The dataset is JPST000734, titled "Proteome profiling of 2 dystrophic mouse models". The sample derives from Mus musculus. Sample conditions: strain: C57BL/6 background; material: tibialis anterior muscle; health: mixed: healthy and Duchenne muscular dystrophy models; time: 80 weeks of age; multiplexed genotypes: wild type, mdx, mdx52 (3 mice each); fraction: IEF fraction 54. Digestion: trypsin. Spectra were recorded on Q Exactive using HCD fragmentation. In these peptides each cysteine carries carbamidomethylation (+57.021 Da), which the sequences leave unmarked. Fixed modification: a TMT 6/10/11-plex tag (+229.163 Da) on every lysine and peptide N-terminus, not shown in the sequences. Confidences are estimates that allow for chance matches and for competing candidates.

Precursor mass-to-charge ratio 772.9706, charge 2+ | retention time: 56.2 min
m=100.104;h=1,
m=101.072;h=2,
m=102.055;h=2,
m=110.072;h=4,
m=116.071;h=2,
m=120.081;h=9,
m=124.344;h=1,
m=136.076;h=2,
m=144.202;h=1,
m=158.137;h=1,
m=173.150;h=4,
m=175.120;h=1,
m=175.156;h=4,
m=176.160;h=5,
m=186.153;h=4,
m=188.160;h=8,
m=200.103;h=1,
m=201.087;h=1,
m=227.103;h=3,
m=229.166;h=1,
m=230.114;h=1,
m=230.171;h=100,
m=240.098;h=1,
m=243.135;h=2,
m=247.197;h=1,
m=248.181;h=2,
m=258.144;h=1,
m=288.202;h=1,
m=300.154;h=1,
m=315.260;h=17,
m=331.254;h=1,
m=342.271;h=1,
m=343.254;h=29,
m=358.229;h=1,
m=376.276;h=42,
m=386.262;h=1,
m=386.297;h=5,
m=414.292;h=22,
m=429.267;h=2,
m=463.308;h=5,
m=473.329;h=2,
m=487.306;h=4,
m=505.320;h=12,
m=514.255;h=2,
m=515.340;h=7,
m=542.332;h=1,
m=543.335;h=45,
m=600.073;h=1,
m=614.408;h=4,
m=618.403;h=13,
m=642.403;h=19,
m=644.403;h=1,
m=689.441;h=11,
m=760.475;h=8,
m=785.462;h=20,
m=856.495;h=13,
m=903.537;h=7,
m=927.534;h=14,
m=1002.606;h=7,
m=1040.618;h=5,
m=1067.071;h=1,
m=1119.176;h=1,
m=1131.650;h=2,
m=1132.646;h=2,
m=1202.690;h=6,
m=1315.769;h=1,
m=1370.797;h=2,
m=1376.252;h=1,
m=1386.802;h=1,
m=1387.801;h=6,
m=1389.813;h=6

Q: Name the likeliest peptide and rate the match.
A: LAEVE[Methyl]AALEK
Reliability: very likely

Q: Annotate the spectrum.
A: 230.17 tag ion | 543.34 b(3) | 376.28 y(1) | 343.25 b(1) | 414.29 b(2) | 785.46 b(5) | 642.40 b(4) | 315.26 a(1) | 927.53 b(7) | 856.50 b(6) | 618.40 y(3) | 505.32 y(2) | 689.44 y(4) | 760.48 y(5) | 1002.61 y(7) | 515.34 a(3) | 903.54 y(6) | 1202.69 y(9) | 1040.62 b(8) | 386.30 a(2) | 614.41 a(4) | 487.31 y(2)-H2O | 243.14 VE[Methyl] internal | 1132.65 y(8) M+1 | 1131.65 y(8) | 102.06 imm. E | 300.15 AEV internal | 201.09 AE internal

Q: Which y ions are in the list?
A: y1, y2, y3, y4, y5, y6, y7, y8 and y9.